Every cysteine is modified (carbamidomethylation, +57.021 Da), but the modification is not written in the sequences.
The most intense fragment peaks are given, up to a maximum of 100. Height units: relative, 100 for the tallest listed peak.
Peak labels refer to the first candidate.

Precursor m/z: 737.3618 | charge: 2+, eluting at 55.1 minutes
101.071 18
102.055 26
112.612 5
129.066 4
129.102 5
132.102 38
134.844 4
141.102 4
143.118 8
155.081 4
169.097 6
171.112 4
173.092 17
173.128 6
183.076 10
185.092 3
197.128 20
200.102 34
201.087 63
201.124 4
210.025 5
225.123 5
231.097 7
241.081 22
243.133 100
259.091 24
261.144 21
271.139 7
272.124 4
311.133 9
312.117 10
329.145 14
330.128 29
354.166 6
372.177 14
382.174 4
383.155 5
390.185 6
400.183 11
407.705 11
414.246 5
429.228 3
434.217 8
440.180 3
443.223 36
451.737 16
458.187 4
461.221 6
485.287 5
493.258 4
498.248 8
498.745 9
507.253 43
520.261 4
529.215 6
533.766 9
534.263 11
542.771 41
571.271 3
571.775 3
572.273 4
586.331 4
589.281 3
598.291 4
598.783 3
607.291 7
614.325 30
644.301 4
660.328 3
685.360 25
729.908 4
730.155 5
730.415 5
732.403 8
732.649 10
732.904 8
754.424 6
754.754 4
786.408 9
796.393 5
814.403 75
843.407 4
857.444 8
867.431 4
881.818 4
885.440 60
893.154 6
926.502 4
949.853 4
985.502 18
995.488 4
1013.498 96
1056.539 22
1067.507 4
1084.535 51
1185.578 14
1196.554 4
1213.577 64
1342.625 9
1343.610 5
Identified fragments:
- 132.102: y1 +L
- 261.144: y2 +E
- 390.185: y3 +E
- 461.221: y4 +A
- 589.281: y5 +Q
- 171.112: b2 +GL
- 414.246: b4 +SR
- 614.325: b6 +AE
- 685.360: b7 +A
- 814.403: b8 +E
- 407.705: b8²⁺
- 885.440: b9 +A
- 443.223: b9²⁺
- 1013.498: b10 +Q
- 507.253: b10²⁺
- 1084.535: b11 +A
- 542.771: b11²⁺
- 1213.577: b12 +E
- 607.291: b12²⁺
- 1342.625: b13 +E
- 243.133: y2-H2O
- 372.177: y3-H2O
- 571.271: y5-H2O
- 796.393: b8-H2O
- 867.431: b9-H2O
- 434.217: b9-H2O²⁺
- 995.488: b10-H2O
- 498.248: b10-H2O²⁺
- 498.745: b10-NH3²⁺
- 1067.507: b11-NH3
- 533.766: b11-H2O²⁺
- 534.263: b11-NH3²⁺
- 1196.554: b12-NH3
- 598.291: b12-H2O²⁺
- 598.783: b12-NH3²⁺
- 143.118: a2
- 586.331: a6
- 786.408: a8
- 857.444: a9
- 985.502: a10
- 1056.539: a11
- 1185.578: a12
- 173.092: int(AE-CO)
- 173.128: int(LS-CO)
- 183.076: int(AE-H2O)
- 200.102: int(AQ)
- 201.087: int(AE)
- 201.124: int(LS)
- 231.097: int(EE-CO)
- 241.081: int(EE-H2O)
- 259.091: int(EE)
- 271.139: int(AQA)
- 272.124: int(AEA)
- 311.133: int(EAQ-H2O)
- 312.117: int(EAE-H2O)
- 329.145: int(EAQ)
- 330.128: int(EAE)
- 400.183: int(AEAQ)
- 458.187: int(QAEE)
- 101.071: immonium Q
- 102.055: immonium E
Sequences that fit:
* GLSRAEAEAQAEEL [very high]
Modifications: none; Molecular formula: C60H100N18O25; Monoisotopic mass: 1472.7107 Da; Precursor mass error: -1.1 ppm; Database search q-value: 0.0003; Organism: Homo sapiens; Measured neutral mass: 1472.709 Da; Termini: one end was not made by the enzyme

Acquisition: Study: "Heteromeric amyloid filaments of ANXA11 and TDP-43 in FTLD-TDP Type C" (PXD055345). Source organism: Homo sapiens. Experimental condition: material: prefrontal cortex, sarkosyl-insoluble filament extract; clinical group: FTLD-TDP type C; extract: sarkosyl-insoluble, chymotrypsin digest; fraction: 1. The sample was digested using chymotrypsin. How were the spectra acquired? On Q Exactive Plus, using HCD.